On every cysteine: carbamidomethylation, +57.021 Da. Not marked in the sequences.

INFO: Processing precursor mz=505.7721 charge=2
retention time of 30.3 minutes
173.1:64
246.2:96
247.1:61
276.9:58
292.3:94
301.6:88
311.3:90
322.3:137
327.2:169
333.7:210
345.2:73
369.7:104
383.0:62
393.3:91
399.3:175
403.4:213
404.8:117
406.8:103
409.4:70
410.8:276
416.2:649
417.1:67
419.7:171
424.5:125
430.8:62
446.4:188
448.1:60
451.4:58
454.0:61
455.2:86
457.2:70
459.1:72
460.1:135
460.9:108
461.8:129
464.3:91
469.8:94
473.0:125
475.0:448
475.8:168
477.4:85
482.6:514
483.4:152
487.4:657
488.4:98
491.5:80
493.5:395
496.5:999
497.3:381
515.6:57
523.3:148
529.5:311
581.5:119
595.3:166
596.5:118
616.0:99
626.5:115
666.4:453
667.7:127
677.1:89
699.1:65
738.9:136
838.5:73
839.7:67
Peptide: TATAHLPGSR [high, 98%]
Monoisotopic mass: 1009.5305 Da
Mass error: -0.8 ppm
Bonds covered: 4 of 9
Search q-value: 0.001
Ion assignments: b2 at 173.1, a3 at 246.2, b4-H2O at 327.2, y6++ at 333.7, b4 at 345.2, y4 at 416.2, y4 isotope at 417.1, b5-H2O at 464.3, p-H2O++ at 496.5, y5 at 529.5, b6 at 595.3, y6 at 666.4, y8 at 838.5

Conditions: The specimen is from Oncorhynchus mykiss. Protease used: trypsin. Recorded with CID fragmentation (instrument: LTQ Orbitrap Elite). Fragments were measured at unit resolution, so match them within 0.5 m/z.